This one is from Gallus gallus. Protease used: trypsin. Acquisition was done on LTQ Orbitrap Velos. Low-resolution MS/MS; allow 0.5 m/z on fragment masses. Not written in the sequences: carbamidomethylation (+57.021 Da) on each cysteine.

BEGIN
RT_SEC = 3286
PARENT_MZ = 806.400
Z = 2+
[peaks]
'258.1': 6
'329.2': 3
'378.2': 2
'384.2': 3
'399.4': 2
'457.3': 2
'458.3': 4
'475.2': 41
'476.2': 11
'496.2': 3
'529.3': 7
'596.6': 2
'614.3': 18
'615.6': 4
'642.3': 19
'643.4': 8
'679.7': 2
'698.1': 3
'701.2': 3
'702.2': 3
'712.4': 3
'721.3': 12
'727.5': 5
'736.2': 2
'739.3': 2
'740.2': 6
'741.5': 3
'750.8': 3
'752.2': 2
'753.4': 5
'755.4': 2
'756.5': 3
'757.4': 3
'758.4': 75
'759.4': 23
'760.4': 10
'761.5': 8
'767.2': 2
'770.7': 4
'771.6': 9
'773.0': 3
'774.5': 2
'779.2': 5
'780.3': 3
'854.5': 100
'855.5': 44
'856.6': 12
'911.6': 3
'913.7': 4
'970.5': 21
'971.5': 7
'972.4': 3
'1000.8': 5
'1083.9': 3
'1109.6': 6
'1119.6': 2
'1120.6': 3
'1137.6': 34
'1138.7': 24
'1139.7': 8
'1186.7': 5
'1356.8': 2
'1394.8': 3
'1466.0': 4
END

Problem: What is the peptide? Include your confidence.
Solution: VRLCLPDGPEPCAK
Probability correct: 0.99

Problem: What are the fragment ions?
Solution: 378.2 (y3), 457.3 (y4-H2O), 458.3 (y4-NH3), 475.2 (y4), 476.2 (y4 13C), 529.3 (b4), 614.3 (a5), 642.3 (b5), 643.4 (b5 13C), 701.2 (y6), 739.3 (b6), 758.4 (y7), 759.4 (y7 13C), 854.5 (b7), 855.5 (b7 13C), 911.6 (b8), 970.5 (y9), 971.5 (y9 13C), 1109.6 (a10), 1119.6 (b10-H2O), 1120.6 (b10-NH3), 1137.6 (b10), 1138.7 (b10 13C), 1356.8 (y12), 1394.8 (b12)

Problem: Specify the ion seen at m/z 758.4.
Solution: The m/z 758.4 peak is y7, meaning the last 7 residues (GPEPCAK), charge 1+.

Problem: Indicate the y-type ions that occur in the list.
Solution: y3, y4, y6, y7, y9 and y12.

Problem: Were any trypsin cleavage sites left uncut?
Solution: The peptide has 1, after R2.